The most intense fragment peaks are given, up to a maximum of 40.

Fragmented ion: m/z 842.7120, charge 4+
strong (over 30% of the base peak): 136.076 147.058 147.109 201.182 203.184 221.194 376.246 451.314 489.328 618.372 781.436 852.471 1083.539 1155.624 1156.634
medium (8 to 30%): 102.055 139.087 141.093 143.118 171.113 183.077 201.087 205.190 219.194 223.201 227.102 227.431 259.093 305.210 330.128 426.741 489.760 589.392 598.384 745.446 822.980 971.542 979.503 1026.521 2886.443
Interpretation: [+304.2054]-ALEYAC[+71.0371]GIEAEVVGK[+304.2054]PSPEFFK[+304.2054] - leaning, 75%
Observed mass: 3366.819 Da
Ions assigned: 451.314 y1, 598.384 y2, 745.446 y3, 971.542 y5, 1155.624 y7, 822.980 y9++, 376.246 b1, 489.328 b2, 618.372 b3, 781.436 b4, 852.471 b5, 1026.521 b6, 1083.539 b7, 143.118 internal GI-CO, 171.113 internal GI, 183.077 internal EA-H2O, 201.087 internal EA, 227.102 internal PE, 330.128 internal EAE, 589.392 internal VGK[+304.2054], 102.055 E immonium, 136.076 Y immonium, 305.210 tag ion, 1156.634 y7 isotope

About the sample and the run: The sample was sourced from Capra hircus. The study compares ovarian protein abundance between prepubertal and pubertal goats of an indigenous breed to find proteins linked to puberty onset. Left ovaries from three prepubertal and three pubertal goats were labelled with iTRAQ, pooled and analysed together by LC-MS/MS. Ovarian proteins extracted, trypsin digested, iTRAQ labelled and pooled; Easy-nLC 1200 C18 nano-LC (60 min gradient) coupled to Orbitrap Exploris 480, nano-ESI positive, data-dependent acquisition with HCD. Enzyme: trypsin.